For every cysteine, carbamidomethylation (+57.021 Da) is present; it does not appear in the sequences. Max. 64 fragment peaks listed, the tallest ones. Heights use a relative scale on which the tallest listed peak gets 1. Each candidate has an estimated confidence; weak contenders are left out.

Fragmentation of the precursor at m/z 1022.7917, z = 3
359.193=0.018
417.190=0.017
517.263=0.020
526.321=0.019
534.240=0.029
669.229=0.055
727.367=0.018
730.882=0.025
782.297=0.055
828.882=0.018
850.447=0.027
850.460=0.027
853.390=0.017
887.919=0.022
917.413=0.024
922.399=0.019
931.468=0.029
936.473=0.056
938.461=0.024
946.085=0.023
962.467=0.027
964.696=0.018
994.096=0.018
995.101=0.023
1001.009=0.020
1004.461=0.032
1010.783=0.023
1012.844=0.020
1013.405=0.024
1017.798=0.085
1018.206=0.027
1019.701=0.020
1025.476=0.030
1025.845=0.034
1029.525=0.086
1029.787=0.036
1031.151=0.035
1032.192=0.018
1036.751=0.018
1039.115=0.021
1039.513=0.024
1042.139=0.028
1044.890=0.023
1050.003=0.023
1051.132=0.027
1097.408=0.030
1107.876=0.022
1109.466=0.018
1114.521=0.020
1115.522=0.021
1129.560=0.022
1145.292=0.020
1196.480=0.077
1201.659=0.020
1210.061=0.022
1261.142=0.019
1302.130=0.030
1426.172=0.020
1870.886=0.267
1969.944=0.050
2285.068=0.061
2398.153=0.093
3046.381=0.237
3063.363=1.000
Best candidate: (+43.01)-SYEDMIGEEVPPDQYYWAPLAQHER
Match probability: 0.30
Observed mass: 3065.353 Da
Ion assignments: {"b5": 669.229, "b6": 782.297, "y7": 850.447, "y17++": 1050.003, "b9": 1097.408, "y18++": 1114.521, "b10": 1196.480, "y15": 1870.886, "y16": 1969.944, "y19": 2285.068, "y20": 2398.153}

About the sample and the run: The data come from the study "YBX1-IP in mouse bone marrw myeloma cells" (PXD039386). Species of origin: Mus musculus. Experimental condition: material: bone marrow myeloma cells; treatment: immunoprecipitation with anti-YBX1 antibody; extract: YBX1 immunoprecipitate, in-gel trypsin digest. Proteins were proteolysed with trypsin. Tandem mass spectra were obtained on Q Exactive HF by means of CID fragmentation.